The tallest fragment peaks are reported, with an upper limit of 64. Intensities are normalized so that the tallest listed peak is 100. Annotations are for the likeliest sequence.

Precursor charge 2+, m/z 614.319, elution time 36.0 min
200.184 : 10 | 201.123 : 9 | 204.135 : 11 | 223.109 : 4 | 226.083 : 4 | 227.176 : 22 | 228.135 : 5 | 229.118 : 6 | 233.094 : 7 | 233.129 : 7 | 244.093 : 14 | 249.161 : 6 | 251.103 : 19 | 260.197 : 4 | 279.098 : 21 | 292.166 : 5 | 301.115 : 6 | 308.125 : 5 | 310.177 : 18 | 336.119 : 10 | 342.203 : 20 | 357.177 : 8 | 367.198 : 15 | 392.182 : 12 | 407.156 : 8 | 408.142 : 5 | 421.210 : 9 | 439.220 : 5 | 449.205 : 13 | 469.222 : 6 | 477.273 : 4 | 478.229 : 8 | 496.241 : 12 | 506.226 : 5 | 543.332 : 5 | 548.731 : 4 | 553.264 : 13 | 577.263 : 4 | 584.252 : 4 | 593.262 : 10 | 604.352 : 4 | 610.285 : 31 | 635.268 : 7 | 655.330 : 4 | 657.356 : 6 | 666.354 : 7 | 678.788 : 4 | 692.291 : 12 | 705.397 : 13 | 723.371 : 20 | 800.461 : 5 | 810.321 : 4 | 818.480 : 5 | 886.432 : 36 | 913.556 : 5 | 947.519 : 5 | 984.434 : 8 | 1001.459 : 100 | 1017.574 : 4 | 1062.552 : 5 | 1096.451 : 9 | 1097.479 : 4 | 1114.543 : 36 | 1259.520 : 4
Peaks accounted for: 1001.459 (y7); 886.432 (y6); 1114.543 (y8); 610.285 (y4); 227.176 (b2); 279.098 (DY internal); 342.203 (b3); 723.371 (y5); 251.103 (DY-CO internal); 310.177 (y2); 496.241 (y3); 392.182 (LDY internal); 593.262 (y4-NH3); 201.123 (LD-CO internal); 478.229 (y3-H2O); 984.434 (y7-NH3); 229.118 (LD internal); 301.115 (NE(cam) internal); 228.135 (IN internal); 506.226 (DYIN internal); 292.166 (y2-H2O); 577.263 (YINE(cam) internal)
Ranking: {"ILDYINE(cam)YK": 0.45, "ILDYINEYK(cam)": 0.25}
Localization is not certain.
Neutral mass: 1226.623 Da

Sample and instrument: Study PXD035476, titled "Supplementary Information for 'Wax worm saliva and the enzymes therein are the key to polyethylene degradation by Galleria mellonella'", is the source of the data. The sample is from Galleria mellonella. Recorded for this sample: material: saliva; time: larva; medium: beeswax. The digestion used trypsin. Acquired on Q Exactive HF.